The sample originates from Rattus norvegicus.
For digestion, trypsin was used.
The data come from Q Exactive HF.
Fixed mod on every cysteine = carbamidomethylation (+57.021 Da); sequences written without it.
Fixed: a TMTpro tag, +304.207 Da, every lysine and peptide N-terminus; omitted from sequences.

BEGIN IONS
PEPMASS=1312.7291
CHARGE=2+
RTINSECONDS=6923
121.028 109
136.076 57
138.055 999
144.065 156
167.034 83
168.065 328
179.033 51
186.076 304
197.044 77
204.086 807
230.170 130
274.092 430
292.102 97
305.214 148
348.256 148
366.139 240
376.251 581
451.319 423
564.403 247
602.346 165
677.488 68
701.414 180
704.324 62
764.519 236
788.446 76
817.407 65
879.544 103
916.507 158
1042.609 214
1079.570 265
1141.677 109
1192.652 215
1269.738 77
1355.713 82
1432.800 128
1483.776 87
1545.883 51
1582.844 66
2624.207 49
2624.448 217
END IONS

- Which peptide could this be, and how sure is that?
  APEVSQYIYQVYDSILK (near certain, 99%)

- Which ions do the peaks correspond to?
  451.319,y1
564.403,y2
677.488,y3
764.519,y4
879.544,y5
1042.609,y6
1141.677,y7
1269.738,y8
1432.800,y9
1545.883,y10
376.251,b1
602.346,b3
701.414,b4
788.446,b5
916.507,b6
1079.570,b7
1192.652,b8
1355.713,b9
1483.776,b10
1582.844,b11
348.256,a1
2624.448,prec
704.324,int PEVSQY
136.076,Imm-Y
305.214,tag ion